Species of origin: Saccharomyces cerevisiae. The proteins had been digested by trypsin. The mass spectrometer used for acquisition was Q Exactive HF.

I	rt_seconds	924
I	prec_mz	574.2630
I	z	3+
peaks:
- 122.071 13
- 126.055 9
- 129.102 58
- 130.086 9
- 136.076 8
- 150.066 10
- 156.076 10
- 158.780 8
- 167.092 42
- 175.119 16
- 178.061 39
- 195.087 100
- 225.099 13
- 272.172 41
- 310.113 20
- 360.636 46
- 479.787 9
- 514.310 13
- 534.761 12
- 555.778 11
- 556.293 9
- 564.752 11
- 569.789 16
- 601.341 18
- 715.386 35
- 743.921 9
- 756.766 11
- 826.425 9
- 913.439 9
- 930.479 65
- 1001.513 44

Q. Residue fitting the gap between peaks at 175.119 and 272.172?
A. The difference is 97.053, which corresponds to proline (P), residue mass 97.053.

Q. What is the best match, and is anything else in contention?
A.
  GHDSADHASQNSGGKPR	99%

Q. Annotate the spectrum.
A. 175.119 y1; 272.172 y2; 514.310 y5; 601.341 y6; 715.386 y7; 930.479 y9; 1001.513 y10; 569.789 y11(2+); 195.087 b2; 310.113 b3; 360.636 b7(2+); 826.425 y8-17; 167.092 a2

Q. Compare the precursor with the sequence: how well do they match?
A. The theoretical m/z is 574.2631, which gives an error of -0.1 ppm.

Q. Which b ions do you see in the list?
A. b2, b3 and b7.

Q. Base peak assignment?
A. The peak at m/z 195.087 is the ion b2, which here means the first 2 residues (GH), charge 1+.

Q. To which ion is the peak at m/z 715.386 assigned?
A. The peak at m/z 715.386 belongs to y7, i.e. the last 7 residues (NSGGKPR), charge 1+.